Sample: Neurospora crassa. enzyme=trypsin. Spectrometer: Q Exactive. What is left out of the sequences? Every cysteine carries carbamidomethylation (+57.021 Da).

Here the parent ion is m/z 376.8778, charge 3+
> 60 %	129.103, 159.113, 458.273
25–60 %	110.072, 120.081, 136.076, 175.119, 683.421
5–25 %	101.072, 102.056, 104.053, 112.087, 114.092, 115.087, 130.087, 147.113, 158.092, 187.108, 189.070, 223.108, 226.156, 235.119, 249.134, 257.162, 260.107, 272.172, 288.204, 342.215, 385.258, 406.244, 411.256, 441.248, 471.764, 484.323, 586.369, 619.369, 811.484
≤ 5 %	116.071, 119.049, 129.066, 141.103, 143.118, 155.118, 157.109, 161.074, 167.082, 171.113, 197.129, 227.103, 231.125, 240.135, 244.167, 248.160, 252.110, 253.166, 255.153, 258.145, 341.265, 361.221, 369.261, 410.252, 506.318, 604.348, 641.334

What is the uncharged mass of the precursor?
Applying (m/z − 1.00728) × 3 yields 1127.612 Da.

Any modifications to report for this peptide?
No modifications to list.

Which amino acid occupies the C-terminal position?
Arginine (R)

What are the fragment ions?
- 175.12: y1
- 361.22: y3
- 458.27: y4
- 586.37: y5
- 683.42: y6
- 342.22: y6^2
- 811.48: y8
- 406.24: y8^2
- 471.76: y9^2
- 187.11: b2
- 157.11: y1-18
- 158.09: y1-17
- 257.16: y2-17
- 441.25: y4-17
- 159.11: a2
- 260.11: internal MGA
- 104.05: immonium M
- 112.09: immonium R-17

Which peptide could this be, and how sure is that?
SVMGAPKPSVR
Confidence: confident

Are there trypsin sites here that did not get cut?
None were missed.